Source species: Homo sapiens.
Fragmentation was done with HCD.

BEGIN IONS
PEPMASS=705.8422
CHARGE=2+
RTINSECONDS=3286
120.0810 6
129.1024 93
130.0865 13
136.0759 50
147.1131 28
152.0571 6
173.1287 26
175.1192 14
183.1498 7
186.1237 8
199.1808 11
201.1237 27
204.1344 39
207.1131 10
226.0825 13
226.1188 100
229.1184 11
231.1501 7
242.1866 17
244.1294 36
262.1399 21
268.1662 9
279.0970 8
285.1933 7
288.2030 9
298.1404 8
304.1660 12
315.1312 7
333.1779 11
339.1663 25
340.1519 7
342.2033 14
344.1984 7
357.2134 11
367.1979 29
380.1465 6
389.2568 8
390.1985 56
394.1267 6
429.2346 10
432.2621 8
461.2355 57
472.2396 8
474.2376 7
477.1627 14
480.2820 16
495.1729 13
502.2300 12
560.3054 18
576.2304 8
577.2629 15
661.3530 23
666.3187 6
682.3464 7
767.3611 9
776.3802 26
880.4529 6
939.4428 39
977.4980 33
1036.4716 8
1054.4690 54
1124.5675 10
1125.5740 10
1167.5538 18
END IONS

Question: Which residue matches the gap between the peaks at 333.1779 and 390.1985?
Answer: The observed gap, 57.0206, agrees with the residue mass of glycine (G), 57.0215.

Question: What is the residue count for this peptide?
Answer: Number of residues: 13.

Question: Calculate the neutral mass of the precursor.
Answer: Subtract 1.00728 from the m/z and multiply the result by 2: 1409.670 Da.

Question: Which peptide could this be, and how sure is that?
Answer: (carb)-SLLDYDTVAGADK
Estimated confidence: 0.99

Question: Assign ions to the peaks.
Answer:
- 147.11: y1
- 262.14: y2
- 333.18: y3
- 390.20: y4
- 461.24: y5
- 560.31: y6
- 661.35: y7
- 776.38: y8
- 939.44: y9
- 1054.47: y10
- 1167.55: y11
- 244.13: b2
- 357.21: b3
- 472.24: b4
- 129.10: y1-H2O
- 130.09: y1-NH3
- 226.12: b2-H2O
- 173.13: int(TV-CO)
- 201.12: int(TV)
- 229.12: int(LD)
- 279.10: int(DY)
- 315.13: int(AGAD)
- 342.20: int(LLD)
- 380.15: int(YDT)
- 394.13: int(DYD)
- 495.17: int(DYDT)
- 136.08: Imm-Y

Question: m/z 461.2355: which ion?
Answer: m/z: 461.2355 | Ion: y5 | Description: the last 5 residues (AGADK), charge 1+